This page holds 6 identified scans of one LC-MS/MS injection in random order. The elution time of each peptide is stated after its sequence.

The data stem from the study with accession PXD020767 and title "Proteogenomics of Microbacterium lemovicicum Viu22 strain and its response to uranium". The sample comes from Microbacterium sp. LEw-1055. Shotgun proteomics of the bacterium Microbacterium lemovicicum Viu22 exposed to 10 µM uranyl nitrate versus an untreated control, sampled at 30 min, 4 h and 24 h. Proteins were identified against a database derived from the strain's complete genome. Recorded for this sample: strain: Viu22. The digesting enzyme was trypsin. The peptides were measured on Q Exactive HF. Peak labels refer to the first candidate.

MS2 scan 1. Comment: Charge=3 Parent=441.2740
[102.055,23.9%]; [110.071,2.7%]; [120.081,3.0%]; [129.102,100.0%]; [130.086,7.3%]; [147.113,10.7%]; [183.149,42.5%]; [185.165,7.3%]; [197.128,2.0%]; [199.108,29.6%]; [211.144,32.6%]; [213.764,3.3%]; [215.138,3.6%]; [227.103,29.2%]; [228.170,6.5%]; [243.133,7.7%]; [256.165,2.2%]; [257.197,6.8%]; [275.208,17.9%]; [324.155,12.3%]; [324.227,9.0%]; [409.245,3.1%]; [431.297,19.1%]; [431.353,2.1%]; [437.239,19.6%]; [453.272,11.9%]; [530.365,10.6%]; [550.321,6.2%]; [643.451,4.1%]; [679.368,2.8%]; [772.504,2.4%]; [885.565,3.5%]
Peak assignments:
immonium E	102.055
y1-18	129.102
y1-17	130.086
y1	147.113
a2	199.108
b2	227.103
internal-VGV	256.165
y2-18	257.197
y2	275.208
b3	324.155
internal-PII	324.227
a4	409.245
y4	431.297
b4	437.239
internal-EPII	453.272
y5	530.365
b5	550.321
y6	643.451
b6	679.368
Top candidate: PEPIIELVGVKK
Certainty: near certain
Recorded at 67.3 min

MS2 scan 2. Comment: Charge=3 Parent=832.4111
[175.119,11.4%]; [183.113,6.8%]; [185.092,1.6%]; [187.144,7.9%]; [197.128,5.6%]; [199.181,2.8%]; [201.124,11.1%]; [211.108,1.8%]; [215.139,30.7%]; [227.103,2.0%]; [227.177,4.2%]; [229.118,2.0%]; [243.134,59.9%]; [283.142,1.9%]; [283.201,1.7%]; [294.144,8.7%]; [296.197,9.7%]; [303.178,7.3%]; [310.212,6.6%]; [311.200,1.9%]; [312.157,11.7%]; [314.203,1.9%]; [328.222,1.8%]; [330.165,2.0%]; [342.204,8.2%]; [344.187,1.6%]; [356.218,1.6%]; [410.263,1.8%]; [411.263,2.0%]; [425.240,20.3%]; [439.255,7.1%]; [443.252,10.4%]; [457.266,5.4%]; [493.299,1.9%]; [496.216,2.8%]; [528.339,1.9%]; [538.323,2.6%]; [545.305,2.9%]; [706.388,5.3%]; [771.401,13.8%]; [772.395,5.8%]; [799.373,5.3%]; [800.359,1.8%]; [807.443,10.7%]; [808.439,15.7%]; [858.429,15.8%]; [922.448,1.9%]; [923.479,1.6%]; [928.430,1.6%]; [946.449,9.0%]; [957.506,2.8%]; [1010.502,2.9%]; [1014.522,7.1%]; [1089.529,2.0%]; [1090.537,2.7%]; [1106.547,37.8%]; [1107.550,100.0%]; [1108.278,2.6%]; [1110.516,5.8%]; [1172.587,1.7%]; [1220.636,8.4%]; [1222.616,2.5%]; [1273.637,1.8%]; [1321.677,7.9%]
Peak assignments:
y1	175.119
y2	303.178
b5	496.216
y4	545.305
y6	771.401
b8	799.373
y7	858.429
b9-18	928.430
b9	946.449
y8	957.506
y9	1014.522
y11	1172.587
y12	1273.637
Top candidate: AATHDVGFFYLTGTGVSPELEQR
Certainty: near certain
Further peaks fit a co-eluting peptide: LEVTLPSDTPFTSVR (2+, m/z 831.44): b2 243.134, b3 342.204, b4 443.252, y6 706.388, y10 1106.547
Recorded at 91.7 min

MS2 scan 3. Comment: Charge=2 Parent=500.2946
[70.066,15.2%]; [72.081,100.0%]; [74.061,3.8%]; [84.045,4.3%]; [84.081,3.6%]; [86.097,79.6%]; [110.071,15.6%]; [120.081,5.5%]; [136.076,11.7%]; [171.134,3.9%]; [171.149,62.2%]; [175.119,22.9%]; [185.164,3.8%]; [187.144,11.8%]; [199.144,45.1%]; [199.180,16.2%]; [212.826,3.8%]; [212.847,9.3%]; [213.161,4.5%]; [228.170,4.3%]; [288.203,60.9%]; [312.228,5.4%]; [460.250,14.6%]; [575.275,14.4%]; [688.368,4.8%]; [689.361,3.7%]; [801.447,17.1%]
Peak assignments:
immonium V	72.081
immonium L/I	86.097
a2	171.149
y1	175.119
internal-VL-28	185.164
b2	199.144
internal-VL	213.161
y2	288.203
b3	312.228
y4	460.250
y5	575.275
y6	688.368
y7	801.447
Top candidate: VVLIDGDLR
Certainty: near certain
Recorded at 65.3 min

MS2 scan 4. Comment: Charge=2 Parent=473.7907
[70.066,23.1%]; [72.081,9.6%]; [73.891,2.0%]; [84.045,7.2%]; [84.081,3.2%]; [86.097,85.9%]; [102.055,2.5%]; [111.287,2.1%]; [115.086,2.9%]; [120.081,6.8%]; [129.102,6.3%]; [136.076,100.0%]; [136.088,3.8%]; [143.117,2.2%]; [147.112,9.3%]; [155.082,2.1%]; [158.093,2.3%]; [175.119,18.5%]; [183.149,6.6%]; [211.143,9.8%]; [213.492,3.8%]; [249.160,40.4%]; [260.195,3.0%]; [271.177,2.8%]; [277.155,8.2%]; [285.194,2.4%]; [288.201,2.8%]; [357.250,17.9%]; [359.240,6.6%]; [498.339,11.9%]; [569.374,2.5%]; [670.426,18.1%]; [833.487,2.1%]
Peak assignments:
immonium P	70.066
immonium L/I	86.097
immonium Y	136.076
y1-17	158.093
y1	175.119
internal-PL-28	183.149
internal-PL	211.143
a2	249.160
y2-17	271.177
b2	277.155
y5^2	285.194
y2	288.201
y4	498.339
y5	569.374
y6	670.426
y7	833.487
Top candidate: LYTAPLLR
Certainty: near certain
Recorded at 62.5 min

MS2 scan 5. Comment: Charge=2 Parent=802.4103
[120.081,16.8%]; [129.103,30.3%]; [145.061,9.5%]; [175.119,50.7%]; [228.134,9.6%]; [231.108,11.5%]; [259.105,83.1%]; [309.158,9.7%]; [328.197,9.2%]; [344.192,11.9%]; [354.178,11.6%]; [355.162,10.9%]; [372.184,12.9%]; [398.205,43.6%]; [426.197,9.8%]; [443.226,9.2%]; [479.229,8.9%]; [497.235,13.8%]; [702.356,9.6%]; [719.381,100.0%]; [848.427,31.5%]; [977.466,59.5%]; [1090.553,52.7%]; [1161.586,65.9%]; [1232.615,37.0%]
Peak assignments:
immonium F	120.081
b2	145.061
y1	175.119
internal-NL	228.134
a3	231.108
b3	259.105
a4	344.192
b4-18	354.178
b4-17	355.162
b4	372.184
internal-PGTAA	398.205
b5-17	426.197
b5	443.226
b6-17	497.235
y7-17	702.356
y7	719.381
y8	848.427
y9	977.466
y10	1090.553
y11	1161.586
y12	1232.615
Top candidate: SGNLAALEEPGTAAFR
Certainty: near certain
Recorded at 73.1 min

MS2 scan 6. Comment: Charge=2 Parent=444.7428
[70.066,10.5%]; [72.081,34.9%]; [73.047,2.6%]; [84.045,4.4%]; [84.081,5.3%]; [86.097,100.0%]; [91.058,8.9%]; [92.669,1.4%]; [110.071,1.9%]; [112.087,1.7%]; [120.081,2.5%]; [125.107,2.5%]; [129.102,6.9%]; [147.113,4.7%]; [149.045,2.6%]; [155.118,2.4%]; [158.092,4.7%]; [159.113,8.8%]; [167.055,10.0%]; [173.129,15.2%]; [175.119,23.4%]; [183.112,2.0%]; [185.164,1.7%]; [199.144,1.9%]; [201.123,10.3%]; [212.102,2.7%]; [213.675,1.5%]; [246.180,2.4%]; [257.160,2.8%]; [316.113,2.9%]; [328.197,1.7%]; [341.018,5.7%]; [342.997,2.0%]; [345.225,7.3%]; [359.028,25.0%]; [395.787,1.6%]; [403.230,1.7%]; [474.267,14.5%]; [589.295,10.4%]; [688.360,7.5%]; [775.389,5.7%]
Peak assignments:
immonium V	72.081
immonium E-18	84.045
immonium L/I	86.097
immonium R-17	112.087
y1-17	158.092
a2	173.129
y1	175.119
b2-18	183.112
b2	201.123
y2-17	257.160
internal-DEA	316.113
y3-17	328.197
y3	345.225
y4	474.267
y5	589.295
y6	688.360
y7	775.389
Top candidate: LSVDEAVR
Certainty: near certain
Recorded at 38.4 min